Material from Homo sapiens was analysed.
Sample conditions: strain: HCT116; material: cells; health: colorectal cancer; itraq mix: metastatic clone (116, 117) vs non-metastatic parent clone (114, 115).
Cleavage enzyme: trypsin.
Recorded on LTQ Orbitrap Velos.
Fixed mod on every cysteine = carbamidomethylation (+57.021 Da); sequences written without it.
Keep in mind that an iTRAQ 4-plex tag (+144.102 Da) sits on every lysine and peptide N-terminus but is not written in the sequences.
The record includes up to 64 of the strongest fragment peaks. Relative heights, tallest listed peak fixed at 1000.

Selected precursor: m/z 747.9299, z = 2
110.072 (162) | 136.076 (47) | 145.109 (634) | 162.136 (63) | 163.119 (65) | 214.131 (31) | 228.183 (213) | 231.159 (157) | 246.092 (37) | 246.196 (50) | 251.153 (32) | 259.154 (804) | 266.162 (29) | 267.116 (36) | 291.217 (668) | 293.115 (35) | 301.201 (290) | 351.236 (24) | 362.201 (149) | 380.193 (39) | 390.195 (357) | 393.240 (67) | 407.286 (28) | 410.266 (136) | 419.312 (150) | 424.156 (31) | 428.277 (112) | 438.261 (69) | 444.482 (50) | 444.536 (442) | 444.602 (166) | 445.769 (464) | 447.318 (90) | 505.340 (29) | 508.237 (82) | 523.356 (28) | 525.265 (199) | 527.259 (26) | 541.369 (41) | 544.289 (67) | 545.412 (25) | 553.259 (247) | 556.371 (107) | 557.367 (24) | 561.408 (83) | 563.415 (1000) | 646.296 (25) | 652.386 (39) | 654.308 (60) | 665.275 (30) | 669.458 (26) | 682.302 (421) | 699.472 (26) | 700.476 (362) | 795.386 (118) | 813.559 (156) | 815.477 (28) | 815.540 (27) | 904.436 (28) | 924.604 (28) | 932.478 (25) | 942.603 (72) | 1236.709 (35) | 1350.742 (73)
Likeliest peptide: NMYELHKK
Confidence: 99%
PTMs: only the fixed ones | Formula: C59[13C]9H111N16[15N]3O16S | Theoretical neutral mass: 1493.8390 Da | Share of listed intensity explained: 66% | Cleavages seen: 7 of 7 | Protein match: Eukaryotic translation initiation factor 3 subunit F (EIF3F, O00303) | Residues: 155-162 | Taxon: Homo sapiens | Neutral mass: 1493.845 Da | Order not fixed by the main ion series: none
Identified fragments:
- y1 +K, 291.217
- y2 +K, 563.415
- y3 +H, 700.476
- y4 +L, 813.559
- y4 2+, 407.286
- y5 +E, 942.603
- y7 +MY, 1236.709
- b1 +N, 259.154
- b2 +M, 390.195
- b3 +Y, 553.259
- b4 +E, 682.302
- b5 +L, 795.386
- y2-H2O, 545.412
- b4-NH3, 665.275
- a1, 231.159
- a2, 362.201
- a3, 525.265
- a4, 654.308
- internal LH, 251.153
- internal YE, 293.115
- internal ELH, 380.193
- internal HK, 410.266
- internal MYE, 424.156
- internal LHK, 523.356
- internal ELHK, 652.386
- imm H, 110.072
- imm Y, 136.076
- tag ion, 145.109